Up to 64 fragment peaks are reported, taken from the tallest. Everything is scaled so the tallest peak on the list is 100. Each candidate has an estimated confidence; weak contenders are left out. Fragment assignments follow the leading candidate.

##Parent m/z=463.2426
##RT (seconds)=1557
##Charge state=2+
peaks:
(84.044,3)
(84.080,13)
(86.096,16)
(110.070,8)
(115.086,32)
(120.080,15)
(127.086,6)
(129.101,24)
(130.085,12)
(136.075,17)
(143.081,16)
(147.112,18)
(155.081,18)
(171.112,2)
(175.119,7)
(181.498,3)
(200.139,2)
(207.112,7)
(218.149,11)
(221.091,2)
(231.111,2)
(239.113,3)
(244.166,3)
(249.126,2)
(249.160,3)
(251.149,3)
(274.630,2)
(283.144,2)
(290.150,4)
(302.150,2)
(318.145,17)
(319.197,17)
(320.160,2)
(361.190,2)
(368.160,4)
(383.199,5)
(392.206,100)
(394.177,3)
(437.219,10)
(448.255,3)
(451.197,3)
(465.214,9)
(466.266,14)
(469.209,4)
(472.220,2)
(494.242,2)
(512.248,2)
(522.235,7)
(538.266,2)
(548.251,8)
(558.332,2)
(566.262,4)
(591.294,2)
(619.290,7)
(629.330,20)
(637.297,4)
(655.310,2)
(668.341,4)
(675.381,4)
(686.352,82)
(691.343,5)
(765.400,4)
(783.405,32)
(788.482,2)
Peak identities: y1 (147.112), y2 (218.149), y3 (319.197), y4 (466.266), y5 (629.330), y6 (686.352), y7 (783.405), y7 2+ (392.206), b2 (143.081), y1-H2O (129.101), y1-NH3 (130.085), y2-H2O (200.139), y4-H2O (448.255), y6-H2O (668.341), y7-H2O (765.400), y7-H2O 2+ (383.199), a2 (115.086), PG-CO internal (127.086), PG internal (155.081), GY internal (221.091), FT-H2O internal (231.111), FT internal (249.126), FTA-H2O internal (302.150), PGY internal (318.145), FTA internal (320.160), GYF internal (368.160), PGYF internal (465.214), GYFT internal (469.209), PGYFT internal (566.262), PGYFTA internal (637.297), immonium K-NH3 (84.080), immonium F (120.080), immonium Y (136.075)
Top candidate: AAPGYFTAK
Estimated confidence: confident, 99%
Calculated monoisotopic mass: 924.4705 Da | Error: +0.1 ppm | Cleavages seen: 7 of 8 | Taxon: Toxoplasma gondii | Order not shown by the fragments: none

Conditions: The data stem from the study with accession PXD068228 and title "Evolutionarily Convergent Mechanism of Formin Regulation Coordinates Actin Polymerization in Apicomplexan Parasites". The biological material was derived from Toxoplasma gondii ME49. Conditions of this sample: strain: ME49; extract: in-gel tryptic digest. Digest: trypsin. Instrument | Orbitrap Eclipse.